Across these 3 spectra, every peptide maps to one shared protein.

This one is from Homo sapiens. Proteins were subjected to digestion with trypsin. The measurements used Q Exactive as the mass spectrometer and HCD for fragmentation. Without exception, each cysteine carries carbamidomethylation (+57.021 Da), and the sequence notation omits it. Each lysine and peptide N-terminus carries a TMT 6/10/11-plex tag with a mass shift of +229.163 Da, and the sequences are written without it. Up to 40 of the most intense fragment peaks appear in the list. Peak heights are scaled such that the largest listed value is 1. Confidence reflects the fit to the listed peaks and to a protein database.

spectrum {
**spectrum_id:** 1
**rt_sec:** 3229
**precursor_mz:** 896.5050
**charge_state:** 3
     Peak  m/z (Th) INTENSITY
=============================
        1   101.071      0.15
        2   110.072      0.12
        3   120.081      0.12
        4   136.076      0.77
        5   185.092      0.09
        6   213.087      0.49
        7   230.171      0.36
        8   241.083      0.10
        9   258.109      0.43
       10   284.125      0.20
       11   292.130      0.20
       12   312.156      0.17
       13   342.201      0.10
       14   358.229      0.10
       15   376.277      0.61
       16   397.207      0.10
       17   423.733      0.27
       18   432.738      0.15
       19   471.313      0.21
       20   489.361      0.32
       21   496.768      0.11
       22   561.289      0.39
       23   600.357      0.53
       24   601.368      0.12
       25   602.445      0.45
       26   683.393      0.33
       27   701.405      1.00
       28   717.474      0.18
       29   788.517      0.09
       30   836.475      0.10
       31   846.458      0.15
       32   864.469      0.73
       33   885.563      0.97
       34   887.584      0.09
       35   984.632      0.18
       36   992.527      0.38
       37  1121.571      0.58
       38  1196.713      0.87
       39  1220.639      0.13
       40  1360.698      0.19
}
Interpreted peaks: y(1) +K 376.28, y(2) +L 489.36, y(3) +L 602.45, y(4) +D 717.47, y(5) +A 788.52, y(6) +P 885.56, y(7) +V 984.63, y(9) +PD 1196.71, b(2) +GA 358.23, b(3) +I 471.31, b(4) +E 600.36, b(5) +T 701.41, b(6) +Y 864.47, b(7) +Q 992.53, b(8) +E 1121.57, b(9) +V 1220.64, b(5)-H2O 683.39, b(6)-H2O 846.46, b(11)-H2O 1360.70, a(6) 836.48, int. PD-CO 185.09, int. PD 213.09, int. QE 258.11, int. PAD 284.13, int. YQ 292.13, int. PDV 312.16, int. DLL 342.20, int. PADL 397.21, imm Q 101.07, imm Y 136.08, tag ion 230.17
Peptide call: GAIETYQEVASLPDVPADLLK 99%

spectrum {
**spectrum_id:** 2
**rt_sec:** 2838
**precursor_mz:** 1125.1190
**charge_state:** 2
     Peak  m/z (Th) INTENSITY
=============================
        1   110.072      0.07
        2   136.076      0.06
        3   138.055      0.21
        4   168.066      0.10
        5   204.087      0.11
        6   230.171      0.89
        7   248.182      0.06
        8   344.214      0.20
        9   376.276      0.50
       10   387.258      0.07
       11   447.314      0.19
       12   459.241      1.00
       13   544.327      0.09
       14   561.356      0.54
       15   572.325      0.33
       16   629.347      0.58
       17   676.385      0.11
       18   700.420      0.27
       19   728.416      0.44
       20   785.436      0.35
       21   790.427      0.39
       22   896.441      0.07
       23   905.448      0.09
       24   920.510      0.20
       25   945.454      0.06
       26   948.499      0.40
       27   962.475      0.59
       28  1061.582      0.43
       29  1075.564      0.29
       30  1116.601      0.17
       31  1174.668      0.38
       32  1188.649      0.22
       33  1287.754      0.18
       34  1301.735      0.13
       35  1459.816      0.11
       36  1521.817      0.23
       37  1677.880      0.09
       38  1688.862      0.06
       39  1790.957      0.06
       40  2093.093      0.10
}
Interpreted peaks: y(1) +K 376.28, y(2) +A 447.31, y(3) +N 561.36, y(4) +D 676.39, y(5) +N 790.43, y(6) +D 905.45, y(7) +G 962.48, y(8) +I 1075.56, y(9) +L 1188.65, y(10) +L 1301.74, y(12) +GY 1521.82, b(1) +N 344.21, b(2) +D 459.24, b(3) +L 572.33, b(4) +G 629.35, b(5) +V 728.42, b(6) +G 785.44, b(7) +Y 948.50, b(8) +L 1061.58, b(9) +L 1174.67, b(10) +I 1287.75, b(14) 1688.86, y(7)-NH3 945.45, a(3) 544.33, a(5) 700.42, a(7) 920.51, precursor-NH3(2+) 1116.60, imm Y 136.08, tag ion 230.17
Peptide call: NDLGVGYLLIGDNDNAK 99%

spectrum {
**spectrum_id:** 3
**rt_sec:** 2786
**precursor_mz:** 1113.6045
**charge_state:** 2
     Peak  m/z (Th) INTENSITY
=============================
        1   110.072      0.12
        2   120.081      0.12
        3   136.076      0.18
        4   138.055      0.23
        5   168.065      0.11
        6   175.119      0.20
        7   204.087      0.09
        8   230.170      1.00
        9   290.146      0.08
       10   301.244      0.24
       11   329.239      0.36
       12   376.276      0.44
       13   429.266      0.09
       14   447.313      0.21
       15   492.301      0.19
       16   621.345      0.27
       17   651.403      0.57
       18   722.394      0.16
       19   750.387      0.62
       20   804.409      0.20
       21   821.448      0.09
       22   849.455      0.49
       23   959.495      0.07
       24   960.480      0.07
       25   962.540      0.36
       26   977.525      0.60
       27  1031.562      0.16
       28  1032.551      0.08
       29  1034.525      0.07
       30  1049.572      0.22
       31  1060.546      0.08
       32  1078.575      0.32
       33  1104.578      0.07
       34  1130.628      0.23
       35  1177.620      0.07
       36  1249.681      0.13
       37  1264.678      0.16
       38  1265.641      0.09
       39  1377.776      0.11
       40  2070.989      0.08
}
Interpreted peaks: y(1) +K 376.28, y(2) +A 447.31, y(4) +GF 651.40, y(7) +PND 977.53, y(8) +T 1078.58, y(10) +SV 1264.68, b(1) +V 329.24, b(2) +Y 492.30, b(3) +E 621.35, b(4) +E 750.39, b(5) +V 849.46, b(6) +L 962.54, b(7) +S 1049.57, b(9) +VT 1249.68, b(7)-H2O 1031.56, b(8)-H2O 1130.63, a(1) 301.24, a(4) 722.39, imm F 120.08, imm Y 136.08, tag ion 230.17
Peptide call: VYEEVLSVTPNDGFAK 99%

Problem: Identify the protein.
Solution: Aspartyl/asparaginyl beta-hydroxylase (ASPH, Q12797).

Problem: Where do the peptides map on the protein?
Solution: GAIETYQEVASLPDVPADLLK (400-420), NDLGVGYLLIGDNDNAK (458-474), VYEEVLSVTPNDGFAK (476-491).

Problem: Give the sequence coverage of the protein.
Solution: covered=54; length=758 residues; coverage=7%